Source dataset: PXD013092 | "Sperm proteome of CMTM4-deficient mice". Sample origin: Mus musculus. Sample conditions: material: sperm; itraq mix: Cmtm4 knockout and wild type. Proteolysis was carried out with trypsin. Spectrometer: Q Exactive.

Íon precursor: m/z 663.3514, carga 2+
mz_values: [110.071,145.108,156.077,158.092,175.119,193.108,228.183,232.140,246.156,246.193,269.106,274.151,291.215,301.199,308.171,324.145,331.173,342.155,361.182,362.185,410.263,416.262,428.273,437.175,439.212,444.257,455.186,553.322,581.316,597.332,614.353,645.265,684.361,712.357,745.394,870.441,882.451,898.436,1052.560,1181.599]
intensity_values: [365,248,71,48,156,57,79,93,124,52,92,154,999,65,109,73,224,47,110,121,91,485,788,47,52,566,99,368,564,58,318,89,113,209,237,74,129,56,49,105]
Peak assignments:
291.22,y1
428.27,y2
614.35,y3
745.39,y4
882.45,y5
1052.56,y7
274.15,b1
331.17,b2
444.26,b3
581.32,b4
712.36,b5
898.44,b6
410.26,y2-H2O
597.33,y3-NH3
246.16,a1
416.26,a3
553.32,a4
684.36,a5
870.44,a6
269.11,HM internal
308.17,GLH internal
324.15,WH internal
439.21,GLHM internal
455.19,HMW internal
110.07,immonium H
145.11,whole tag
Interpretation: [+144.1021]-EGLHMWHK[+144.1021]
How sure: 99%
Modified residues: an iTRAQ 4-plex tag on the N-terminus and an iTRAQ 4-plex tag on K8; Precursor mass error: -5.4 ppm; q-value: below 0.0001; Species: Mus musculus